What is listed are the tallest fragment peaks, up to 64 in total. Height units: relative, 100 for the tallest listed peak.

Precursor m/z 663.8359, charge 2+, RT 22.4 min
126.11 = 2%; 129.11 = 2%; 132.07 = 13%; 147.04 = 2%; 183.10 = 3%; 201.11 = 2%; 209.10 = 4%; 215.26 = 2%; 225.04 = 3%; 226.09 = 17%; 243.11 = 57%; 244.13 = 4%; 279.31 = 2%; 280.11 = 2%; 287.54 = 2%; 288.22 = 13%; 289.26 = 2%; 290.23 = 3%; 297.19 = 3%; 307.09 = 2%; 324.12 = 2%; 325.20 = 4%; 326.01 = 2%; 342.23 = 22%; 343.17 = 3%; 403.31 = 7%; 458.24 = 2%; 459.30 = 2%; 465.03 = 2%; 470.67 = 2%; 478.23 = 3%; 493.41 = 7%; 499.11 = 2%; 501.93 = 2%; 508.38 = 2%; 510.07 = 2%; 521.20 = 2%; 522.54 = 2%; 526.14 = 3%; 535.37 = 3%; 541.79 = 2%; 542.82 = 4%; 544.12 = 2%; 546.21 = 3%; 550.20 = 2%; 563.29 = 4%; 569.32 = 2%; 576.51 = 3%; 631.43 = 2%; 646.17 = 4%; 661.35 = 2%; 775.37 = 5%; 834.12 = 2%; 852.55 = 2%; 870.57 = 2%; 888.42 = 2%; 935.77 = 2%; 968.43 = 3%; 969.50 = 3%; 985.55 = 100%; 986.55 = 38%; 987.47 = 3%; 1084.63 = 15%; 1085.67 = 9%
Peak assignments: y2 = 290.23; y3 = 403.31; y5 = 661.35; y6 = 775.37; y7 = 888.42; y8 = 985.55; y8^2 = 493.41; y9 = 1084.63; y9^2 = 542.82; b2 = 243.11; b3 = 342.23; y8-17 = 968.43; b2-17 = 226.09; b3-17 = 325.20; b5-17 = 535.37; a2 = 215.26; y8 M+1 = 986.55; y9 M+1 = 1085.67
Rank 1: NQVPINEEIRD (confidence 0.99)
PTMs: none
Calculated monoisotopic mass: 1325.6575 Da
Precursor mass error: -0.2 ppm
Bonds covered: 7 of 10
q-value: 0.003
Organism: Ruminiclostridium cellulolyticum
Order not shown by the fragments: N1-Q2, R10-D11

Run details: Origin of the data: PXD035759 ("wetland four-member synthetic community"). Recorded for this sample: organism: Ruminiclostridium cellulolyticum + Desulfovibrio vulgaris + Methanospirillum hungatei + Methanosaeta concilii; strain: H10 + Hildenborough + JF-1 + GP6; material: cells (quad-culture cell pellet); medium: modified VM medium with 10 g/L cellulose. Proteins were digested with trypsin. Precursors were fragmented using HCD; instrument: LTQ Orbitrap Elite. Fragment tolerance: 0.5 m/z.